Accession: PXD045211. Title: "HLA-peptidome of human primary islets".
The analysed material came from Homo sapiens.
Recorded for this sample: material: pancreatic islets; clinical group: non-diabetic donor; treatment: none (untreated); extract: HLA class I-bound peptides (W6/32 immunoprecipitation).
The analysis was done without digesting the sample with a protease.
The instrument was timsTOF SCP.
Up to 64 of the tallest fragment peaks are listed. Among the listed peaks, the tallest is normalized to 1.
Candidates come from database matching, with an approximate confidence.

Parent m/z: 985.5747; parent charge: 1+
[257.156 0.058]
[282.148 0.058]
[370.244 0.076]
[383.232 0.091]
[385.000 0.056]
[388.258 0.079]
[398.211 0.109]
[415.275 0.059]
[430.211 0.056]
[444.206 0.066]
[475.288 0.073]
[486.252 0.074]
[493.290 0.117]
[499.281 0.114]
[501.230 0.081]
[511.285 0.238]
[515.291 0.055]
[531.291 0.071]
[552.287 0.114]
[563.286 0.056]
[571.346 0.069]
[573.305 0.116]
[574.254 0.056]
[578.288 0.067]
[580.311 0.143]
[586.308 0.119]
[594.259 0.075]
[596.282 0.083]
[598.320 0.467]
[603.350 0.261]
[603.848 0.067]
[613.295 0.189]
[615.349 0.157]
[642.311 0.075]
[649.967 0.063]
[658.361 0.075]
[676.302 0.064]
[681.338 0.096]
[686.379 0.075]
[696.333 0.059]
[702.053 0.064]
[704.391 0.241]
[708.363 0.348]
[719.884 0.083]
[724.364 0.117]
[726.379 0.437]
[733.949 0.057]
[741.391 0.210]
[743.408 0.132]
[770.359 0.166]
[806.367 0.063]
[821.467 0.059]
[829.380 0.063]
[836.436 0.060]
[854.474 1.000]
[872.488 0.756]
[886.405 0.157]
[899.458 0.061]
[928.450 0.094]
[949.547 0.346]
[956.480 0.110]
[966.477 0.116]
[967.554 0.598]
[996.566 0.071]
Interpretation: IPATQSQKI, 99%
Formula: C43H76N12O14
Precursor mass error: +7.1 ppm
Cleavages seen: 7 of 8
Protein: Laminin subunit beta-3 (LAMB3, Q13751)
Residues: 200-208
Taxon: Homo sapiens
Fragment assignments: 370.244 y3-H2O, 383.232 b4, 388.258 y3, 475.288 y4, 493.290 b5-H2O, 511.285 b5, 580.311 b6-H2O, 586.308 y5-NH3, 598.320 b6, 603.350 y5, 613.295 int PATQSQ, 686.379 y6-H2O, 704.391 y6, 708.363 b7-H2O, 726.379 b7, 854.474 b8, 872.488 y8, 967.554 precursor-H2O